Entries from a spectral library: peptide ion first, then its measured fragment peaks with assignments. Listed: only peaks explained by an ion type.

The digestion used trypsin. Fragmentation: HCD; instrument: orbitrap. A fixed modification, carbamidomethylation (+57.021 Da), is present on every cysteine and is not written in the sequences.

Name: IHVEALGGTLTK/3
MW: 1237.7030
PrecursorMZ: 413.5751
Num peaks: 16
129.102 273 y_1-H2O
130.086 175 y_1-NH3
147.113 401 y_1
216.097 141 internal GGT
248.161 389 y_2
251.152 584 b_2
279.667 187 y_6-H2O 2+
350.220 209 b_3
361.244 127 y_3
437.214 190 internal HVEA
479.262 332 b_4
519.317 139 y_5
532.292 70 b_5-H2O
550.298 812 b_5
558.323 158 y_6-H2O
576.334 999 y_6
Certainty: 0.99